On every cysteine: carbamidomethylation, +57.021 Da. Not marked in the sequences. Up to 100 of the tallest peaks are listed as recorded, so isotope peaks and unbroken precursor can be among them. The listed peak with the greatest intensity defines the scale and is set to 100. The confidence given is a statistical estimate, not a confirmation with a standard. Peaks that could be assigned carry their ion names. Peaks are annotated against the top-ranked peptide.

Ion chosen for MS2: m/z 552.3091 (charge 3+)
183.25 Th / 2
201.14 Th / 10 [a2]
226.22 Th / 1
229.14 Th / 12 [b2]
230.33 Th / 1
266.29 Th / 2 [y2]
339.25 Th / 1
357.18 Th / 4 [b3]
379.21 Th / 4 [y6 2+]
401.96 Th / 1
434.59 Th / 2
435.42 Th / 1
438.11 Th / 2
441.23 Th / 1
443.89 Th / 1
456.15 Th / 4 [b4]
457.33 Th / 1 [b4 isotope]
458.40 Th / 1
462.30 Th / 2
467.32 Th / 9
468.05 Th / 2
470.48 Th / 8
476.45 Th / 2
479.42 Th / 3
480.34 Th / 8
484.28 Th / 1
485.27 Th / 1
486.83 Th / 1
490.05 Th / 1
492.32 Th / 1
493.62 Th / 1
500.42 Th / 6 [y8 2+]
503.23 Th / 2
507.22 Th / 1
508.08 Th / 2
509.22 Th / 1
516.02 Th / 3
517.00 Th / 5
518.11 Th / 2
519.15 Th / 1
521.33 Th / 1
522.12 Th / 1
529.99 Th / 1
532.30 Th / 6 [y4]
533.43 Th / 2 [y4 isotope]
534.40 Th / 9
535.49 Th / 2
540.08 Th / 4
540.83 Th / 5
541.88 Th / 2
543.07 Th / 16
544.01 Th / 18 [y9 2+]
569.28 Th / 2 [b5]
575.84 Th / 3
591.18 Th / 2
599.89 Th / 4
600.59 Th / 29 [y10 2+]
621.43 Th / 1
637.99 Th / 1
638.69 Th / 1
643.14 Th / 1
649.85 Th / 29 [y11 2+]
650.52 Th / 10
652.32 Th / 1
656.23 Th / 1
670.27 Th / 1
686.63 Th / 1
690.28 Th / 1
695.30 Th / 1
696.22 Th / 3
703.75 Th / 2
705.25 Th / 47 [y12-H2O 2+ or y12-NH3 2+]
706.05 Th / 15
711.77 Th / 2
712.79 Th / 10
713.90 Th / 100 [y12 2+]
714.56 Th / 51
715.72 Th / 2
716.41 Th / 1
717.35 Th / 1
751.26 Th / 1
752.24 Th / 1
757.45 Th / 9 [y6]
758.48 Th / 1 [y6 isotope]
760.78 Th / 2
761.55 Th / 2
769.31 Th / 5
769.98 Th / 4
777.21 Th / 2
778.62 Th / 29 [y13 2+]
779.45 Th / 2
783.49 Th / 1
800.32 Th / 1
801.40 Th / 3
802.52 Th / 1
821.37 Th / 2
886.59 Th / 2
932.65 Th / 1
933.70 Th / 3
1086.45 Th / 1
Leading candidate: VEQVLSLEPQHELK(+6.02) - 99%
Error: +1.3 ppm
Share of listed intensity explained: 54%
Backbone bonds with an ion: 9 of 13
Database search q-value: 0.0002
Protein: Vesicle-associated membrane protein-associated protein B (Vapb, Q9QY76)
Neutral mass: 1653.905 Da

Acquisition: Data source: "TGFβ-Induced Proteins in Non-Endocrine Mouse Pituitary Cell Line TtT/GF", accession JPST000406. Organism: Mus musculus. Conditions of this sample: strain: TtT/GF; material: cultured cells; silac mix: vehicle (light) and TGFβ (heavy); fraction: fraction 5. Cleaved with trypsin. The instrument used was LTQ Orbitrap. Fragments were measured at unit resolution, so match them within 0.5 m/z.